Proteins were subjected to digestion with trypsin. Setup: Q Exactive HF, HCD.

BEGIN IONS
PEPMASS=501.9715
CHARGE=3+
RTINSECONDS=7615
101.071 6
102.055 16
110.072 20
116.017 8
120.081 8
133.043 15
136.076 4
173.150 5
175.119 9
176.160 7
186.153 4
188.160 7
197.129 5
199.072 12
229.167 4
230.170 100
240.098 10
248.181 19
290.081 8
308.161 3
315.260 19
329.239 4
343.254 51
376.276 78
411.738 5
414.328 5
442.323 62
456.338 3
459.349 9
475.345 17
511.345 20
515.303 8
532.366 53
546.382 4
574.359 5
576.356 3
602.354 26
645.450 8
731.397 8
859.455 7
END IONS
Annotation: 376.276 (y1); 475.345 (y2); 532.366 (y3); 645.450 (y4); 343.254 (b1); 442.323 (b2); 602.354 (b3); 731.397 (b4); 859.455 (b5); 315.260 (a1); 414.328 (a2); 574.359 (a3); 290.081 (internal C[+57.0215]E); 101.071 (imm. Q); 102.055 (imm. E); 133.043 (imm. C(cam)); 230.170 (whole tag)
What it could be:
* [+229.1629]-IVC[+57.0215]EQLGVK[+229.1629]: very high, 99%
Modified residues: a TMT 6/10/11-plex tag on the N-terminus, carbamidomethylation on C3 and a TMT 6/10/11-plex tag on K9 | Molecular formula: C61[13C]8H120N14[15N]2O18S | Precursor error: +2.0 ppm | Intensity explained: 73% | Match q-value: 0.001 | Measured neutral mass: 1502.893 Da | Order taken from the database: none